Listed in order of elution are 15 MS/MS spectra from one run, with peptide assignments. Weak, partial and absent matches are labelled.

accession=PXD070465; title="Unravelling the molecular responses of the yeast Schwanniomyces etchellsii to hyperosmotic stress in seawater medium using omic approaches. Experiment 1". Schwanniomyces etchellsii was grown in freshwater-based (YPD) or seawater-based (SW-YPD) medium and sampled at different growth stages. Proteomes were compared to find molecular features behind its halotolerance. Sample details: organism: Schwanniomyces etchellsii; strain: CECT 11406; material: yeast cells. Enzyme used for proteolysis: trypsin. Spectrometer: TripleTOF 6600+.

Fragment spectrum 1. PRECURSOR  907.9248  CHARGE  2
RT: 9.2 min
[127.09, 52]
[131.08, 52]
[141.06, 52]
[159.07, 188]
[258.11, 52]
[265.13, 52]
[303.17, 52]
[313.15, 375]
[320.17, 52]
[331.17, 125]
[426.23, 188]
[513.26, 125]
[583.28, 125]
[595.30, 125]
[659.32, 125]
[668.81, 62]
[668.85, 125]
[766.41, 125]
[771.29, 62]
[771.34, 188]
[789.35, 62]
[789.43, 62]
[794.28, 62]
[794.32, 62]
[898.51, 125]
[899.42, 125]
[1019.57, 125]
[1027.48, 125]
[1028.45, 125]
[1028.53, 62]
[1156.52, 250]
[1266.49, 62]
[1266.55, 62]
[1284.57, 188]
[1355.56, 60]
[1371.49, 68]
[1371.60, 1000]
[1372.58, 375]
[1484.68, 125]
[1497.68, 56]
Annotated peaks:
mz,ion
583.28,y5
771.34,y7
899.42,y8
1027.48,y9
1156.52,y10
1284.57,y11
1371.60,y12
1484.68,y13
159.07,b2
331.17,b4
1266.55,y11-H2O
141.06,b2-H2O
313.15,b4-H2O
426.23,b5-H2O
513.26,b6-H2O
131.08,a2
258.11,int QE
Proposed peptides:
1. SAATISQEQQTSTYDGK - high

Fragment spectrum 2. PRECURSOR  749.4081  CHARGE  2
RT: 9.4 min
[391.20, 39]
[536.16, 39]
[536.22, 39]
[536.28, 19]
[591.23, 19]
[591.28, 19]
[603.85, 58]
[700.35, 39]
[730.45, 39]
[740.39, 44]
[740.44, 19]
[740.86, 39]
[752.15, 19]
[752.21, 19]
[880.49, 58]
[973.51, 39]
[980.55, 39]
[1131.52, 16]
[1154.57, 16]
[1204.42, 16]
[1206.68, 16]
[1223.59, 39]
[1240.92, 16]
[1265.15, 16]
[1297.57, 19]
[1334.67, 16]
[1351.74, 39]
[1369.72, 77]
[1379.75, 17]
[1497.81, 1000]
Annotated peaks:
mz,ion
880.49,y8
1369.72,y12
391.20,b3
973.51,b9
1223.59,b11
1334.67,b12-NH3
740.39,parent-H2O++
1497.81,parent
Proposed peptides:
1. KFDQVVANASYKK - fairly high

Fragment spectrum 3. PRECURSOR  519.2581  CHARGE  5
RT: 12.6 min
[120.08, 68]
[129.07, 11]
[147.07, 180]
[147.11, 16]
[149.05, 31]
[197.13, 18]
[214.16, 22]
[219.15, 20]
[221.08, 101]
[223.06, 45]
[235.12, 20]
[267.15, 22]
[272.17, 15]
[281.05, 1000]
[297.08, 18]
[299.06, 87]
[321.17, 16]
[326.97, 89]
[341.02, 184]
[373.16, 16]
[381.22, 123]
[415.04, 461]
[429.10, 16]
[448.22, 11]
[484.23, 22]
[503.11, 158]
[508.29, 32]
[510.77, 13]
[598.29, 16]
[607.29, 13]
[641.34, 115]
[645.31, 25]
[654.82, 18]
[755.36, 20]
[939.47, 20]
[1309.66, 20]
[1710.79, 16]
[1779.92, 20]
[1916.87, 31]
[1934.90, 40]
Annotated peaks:
mz,ion
147.11,y1
381.22,y3
641.34,y5
321.17,y5++
1934.90,b17-NH3
214.16,a2
120.08,immonium F
Proposed peptides:
1. QIDELRAEHDKNPSGFNPYPHK - low

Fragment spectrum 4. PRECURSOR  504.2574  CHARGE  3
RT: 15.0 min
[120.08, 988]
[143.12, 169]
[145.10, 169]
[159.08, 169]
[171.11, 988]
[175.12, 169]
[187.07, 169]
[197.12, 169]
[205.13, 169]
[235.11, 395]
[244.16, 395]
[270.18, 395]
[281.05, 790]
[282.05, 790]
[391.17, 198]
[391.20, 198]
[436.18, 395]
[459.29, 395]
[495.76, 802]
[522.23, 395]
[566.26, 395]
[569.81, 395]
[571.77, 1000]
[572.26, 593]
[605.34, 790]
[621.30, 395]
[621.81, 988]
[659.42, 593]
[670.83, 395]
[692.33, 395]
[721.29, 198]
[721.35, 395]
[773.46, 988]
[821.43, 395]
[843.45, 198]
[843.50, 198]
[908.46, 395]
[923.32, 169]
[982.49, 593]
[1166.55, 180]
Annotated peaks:
mz,ion
982.49,y8
571.77,y9++
621.30,y10++
670.83,y11++
171.11,b2
270.18,b3
143.12,a2
120.08,immonium F
Proposed peptides:
1. GLVVC[Carbamidomethyl]GTDIHHFR - fairly high

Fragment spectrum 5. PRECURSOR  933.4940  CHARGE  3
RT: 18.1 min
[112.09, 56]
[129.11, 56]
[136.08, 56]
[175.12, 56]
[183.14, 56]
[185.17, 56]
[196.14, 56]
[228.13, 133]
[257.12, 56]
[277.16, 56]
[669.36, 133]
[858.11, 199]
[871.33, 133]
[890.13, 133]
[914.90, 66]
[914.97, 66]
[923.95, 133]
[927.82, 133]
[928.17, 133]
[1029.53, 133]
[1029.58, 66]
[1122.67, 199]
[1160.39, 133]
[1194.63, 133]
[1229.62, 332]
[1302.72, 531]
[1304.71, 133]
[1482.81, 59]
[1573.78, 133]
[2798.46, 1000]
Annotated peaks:
mz,ion
175.12,y1
1029.53,y8
1229.62,y10
228.13,b2
1482.81,b14
927.82,parent-NH3+++
2798.46,parent
Proposed peptides:
1. INIAEGEKQSVILSSEANKQEQINR - low

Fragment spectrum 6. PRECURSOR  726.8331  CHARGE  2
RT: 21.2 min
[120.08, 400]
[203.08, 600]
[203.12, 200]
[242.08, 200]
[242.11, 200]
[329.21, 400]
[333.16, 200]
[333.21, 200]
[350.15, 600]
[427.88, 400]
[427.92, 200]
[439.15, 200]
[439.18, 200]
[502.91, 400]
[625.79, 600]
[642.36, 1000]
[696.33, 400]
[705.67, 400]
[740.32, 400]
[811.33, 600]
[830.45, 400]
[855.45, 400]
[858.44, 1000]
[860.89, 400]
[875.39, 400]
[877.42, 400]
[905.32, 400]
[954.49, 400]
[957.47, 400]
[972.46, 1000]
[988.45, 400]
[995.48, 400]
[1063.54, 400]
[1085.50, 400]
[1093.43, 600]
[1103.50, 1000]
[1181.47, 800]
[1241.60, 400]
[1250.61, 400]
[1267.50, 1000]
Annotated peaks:
mz,ion
642.36,y6
858.44,y8
972.46,y9
1103.50,y10
625.79,y11++
203.08,b2
350.15,b3
1085.50,y10-H2O
Proposed peptides:
1. MAFMNSEPADIAR - fairly high

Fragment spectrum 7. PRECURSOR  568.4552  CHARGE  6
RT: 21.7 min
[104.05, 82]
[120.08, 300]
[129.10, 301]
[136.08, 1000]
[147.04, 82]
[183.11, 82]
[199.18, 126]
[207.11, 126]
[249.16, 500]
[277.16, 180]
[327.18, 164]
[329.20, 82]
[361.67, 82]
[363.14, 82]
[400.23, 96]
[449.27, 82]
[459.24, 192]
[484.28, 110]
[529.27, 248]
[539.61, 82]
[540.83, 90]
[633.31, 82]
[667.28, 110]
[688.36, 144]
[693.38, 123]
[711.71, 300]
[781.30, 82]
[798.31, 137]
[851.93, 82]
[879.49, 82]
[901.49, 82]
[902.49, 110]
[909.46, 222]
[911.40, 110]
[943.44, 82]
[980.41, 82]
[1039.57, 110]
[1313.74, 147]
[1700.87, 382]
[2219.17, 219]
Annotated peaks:
mz,ion
329.20,y3
400.23,y4
529.27,y5
901.49,y8
688.36,y13++
459.24,y13+++
1700.87,y16
2219.17,y21
277.16,b2
943.44,b9
249.16,a2
104.05,immonium M
120.08,immonium F
136.08,immonium Y
Proposed peptides:
1. YLNTEHAGGMLSFGVKPIDSGDKSPFKEAGPR - fairly high

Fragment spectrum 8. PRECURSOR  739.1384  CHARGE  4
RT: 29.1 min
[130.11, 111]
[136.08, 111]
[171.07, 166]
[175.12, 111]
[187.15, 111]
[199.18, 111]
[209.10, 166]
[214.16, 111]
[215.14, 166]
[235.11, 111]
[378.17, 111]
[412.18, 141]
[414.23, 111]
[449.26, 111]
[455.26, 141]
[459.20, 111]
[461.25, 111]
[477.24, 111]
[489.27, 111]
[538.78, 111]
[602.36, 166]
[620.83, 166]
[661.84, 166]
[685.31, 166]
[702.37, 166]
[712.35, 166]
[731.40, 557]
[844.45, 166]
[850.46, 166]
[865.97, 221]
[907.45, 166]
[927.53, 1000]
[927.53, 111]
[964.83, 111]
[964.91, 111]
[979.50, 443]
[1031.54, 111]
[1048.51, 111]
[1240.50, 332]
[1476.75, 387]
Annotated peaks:
mz,ion
175.12,y1
602.36,y5
731.40,y6
927.53,y8
414.23,y11+++
702.37,y12++
865.97,y15++
979.50,b8
661.84,b11++
455.26,y8-H2O++
215.14,a2
378.17,int YVD
477.24,int VYVD
Proposed peptides:
1. ELHEKDNLPFVEVYVDVPVEVAEKR - fairly high

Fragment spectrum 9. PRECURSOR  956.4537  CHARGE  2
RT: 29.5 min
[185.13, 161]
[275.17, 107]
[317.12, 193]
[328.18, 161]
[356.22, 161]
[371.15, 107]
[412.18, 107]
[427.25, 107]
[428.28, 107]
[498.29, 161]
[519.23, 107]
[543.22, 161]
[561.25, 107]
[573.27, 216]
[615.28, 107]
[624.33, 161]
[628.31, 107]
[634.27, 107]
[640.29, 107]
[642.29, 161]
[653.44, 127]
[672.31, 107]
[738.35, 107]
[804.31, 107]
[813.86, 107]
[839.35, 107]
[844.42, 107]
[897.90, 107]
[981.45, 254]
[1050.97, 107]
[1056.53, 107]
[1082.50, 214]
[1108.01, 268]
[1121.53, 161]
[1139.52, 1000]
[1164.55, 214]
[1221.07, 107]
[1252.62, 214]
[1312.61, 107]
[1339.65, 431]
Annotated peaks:
mz,ion
275.17,y3
519.23,y5
634.27,y6
981.45,y9
1082.50,y10
1139.52,y11
1252.62,y12
1339.65,y13
328.18,b3
573.27,b5
1121.53,y11-H2O
561.25,y11-H2O++
897.90,y17-H2O++
642.29,b6-H2O
Proposed peptides:
1. VLDNMSIGTSLFDEDGAK - high

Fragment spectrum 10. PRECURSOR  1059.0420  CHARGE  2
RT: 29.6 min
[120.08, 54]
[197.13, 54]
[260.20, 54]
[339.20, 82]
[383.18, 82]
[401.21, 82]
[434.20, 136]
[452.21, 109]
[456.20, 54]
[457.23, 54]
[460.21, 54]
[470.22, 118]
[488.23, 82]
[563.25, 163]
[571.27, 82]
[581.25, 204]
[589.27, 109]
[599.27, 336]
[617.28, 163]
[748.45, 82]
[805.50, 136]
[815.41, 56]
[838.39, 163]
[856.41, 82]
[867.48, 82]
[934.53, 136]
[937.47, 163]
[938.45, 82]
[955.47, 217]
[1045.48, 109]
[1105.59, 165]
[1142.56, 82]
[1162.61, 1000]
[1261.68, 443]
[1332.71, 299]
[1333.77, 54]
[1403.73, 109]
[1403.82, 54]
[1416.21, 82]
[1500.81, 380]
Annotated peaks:
mz,ion
260.20,y2
748.45,y6
805.50,y7
934.53,y8
1105.59,y10
1162.61,y11
1261.68,y12
1332.71,y13
1403.73,y14
1500.81,y15
815.41,y16++
401.21,b4
488.23,b5
617.28,b6
856.41,b9
955.47,b10
383.18,b4-H2O
470.22,b5-H2O
599.27,b6-H2O
838.39,b9-H2O
937.47,b10-H2O
120.08,immonium F
Proposed peptides:
1. ELGTSEPAAVGGNEGLFEVIK - high

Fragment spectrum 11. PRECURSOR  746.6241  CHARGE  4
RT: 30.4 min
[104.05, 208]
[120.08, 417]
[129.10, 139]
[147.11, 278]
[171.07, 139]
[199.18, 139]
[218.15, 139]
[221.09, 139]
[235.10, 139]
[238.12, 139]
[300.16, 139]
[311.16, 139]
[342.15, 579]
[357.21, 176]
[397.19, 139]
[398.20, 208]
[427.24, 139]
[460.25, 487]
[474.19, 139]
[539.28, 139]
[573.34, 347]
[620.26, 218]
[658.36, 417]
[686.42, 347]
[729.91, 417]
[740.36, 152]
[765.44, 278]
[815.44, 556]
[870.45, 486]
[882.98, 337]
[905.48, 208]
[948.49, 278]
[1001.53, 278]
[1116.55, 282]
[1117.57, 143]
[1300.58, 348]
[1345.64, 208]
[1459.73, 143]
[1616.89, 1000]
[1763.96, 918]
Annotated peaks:
mz,ion
147.11,y1
218.15,y2
460.25,y4
573.34,y5
686.42,y6
1001.53,y9
1116.55,y10
1345.64,y12
870.45,b17++
Proposed peptides:
1. KLSVDDPDAGDADILITQDGEEIINQAK - fairly high

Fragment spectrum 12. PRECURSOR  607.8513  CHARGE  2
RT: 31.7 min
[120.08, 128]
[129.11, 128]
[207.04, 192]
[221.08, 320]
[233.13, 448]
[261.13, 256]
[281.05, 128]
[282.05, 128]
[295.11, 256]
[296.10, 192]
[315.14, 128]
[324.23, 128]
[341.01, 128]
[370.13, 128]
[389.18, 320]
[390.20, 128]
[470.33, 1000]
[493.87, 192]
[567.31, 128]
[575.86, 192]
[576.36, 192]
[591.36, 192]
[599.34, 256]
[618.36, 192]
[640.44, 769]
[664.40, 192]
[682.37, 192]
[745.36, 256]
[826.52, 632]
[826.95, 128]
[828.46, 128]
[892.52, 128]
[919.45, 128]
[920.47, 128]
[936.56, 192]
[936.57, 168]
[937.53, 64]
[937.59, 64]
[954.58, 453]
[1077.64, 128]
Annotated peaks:
mz,ion
470.33,y4
640.44,y6
826.52,y7
954.58,y8
261.13,b2
389.18,b3
745.36,b6
233.13,a2
599.34,parent-NH3++
315.14,int QW
324.23,int IPL
Proposed peptides:
1. M[Oxidation]LQWGIPLIK - fairly high

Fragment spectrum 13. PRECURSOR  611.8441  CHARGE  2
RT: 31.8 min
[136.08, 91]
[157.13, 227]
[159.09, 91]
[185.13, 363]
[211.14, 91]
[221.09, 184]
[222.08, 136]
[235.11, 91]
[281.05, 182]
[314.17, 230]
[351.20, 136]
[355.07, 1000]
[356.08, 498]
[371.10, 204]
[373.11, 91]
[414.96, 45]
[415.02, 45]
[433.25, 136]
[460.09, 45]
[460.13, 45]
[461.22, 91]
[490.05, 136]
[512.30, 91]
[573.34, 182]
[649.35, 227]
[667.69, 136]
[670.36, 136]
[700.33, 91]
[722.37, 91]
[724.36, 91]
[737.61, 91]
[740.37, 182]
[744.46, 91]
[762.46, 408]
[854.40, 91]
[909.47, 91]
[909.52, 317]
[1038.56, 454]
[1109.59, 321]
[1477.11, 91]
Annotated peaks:
mz,ion
351.20,y3
762.46,y7
909.52,y8
1038.56,y9
1109.59,y10
185.13,b2
314.17,b3
157.13,a2
Proposed peptides:
1. IAEFLANIGFK - high

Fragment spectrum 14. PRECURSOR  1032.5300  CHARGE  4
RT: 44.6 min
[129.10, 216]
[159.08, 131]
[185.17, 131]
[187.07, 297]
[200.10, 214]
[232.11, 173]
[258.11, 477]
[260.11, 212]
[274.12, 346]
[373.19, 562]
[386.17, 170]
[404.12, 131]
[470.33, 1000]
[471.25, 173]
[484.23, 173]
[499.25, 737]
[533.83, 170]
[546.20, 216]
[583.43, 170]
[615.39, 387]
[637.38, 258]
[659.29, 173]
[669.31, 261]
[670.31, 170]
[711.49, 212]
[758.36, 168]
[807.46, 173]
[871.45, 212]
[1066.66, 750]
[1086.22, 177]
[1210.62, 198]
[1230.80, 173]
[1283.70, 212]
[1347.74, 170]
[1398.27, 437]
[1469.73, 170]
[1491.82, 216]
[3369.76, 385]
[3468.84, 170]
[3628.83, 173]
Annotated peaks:
mz,ion
470.33,y4
1066.66,y9
533.83,y9++
1347.74,y23++
1398.27,y24++
1086.22,y28+++
3369.76,y29
3468.84,y30
3628.83,y31
187.07,b2
258.11,b3
386.17,b4
499.25,b5
659.29,b6
758.36,b7
871.45,b8
159.08,a2
200.10,int AQ
260.11,int C[Carbamidomethyl]V
373.19,int LC[Carbamidomethyl]V
Proposed peptides:
1. GEAQLC[Carbamidomethyl]VLC[Carbamidomethyl]DSVTEESIIKLVEALC[Carbamidomethyl]NEPEEKIPLIK - fairly high

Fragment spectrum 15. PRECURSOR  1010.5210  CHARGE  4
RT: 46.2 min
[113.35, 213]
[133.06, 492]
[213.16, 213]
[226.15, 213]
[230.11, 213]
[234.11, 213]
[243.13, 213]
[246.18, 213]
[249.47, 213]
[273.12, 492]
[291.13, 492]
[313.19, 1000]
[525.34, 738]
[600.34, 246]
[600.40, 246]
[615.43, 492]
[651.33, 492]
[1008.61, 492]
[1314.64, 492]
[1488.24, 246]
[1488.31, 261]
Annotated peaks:
mz,ion
234.11,y2
291.13,y3
313.19,b3
525.34,b5
1008.61,b9
273.12,y3-H2O
230.11,int QT
243.13,int LE
Proposed peptides:
1. IAQLVLEQIINAEIVSITHEELDQTVRGEGGFGSTGTN - low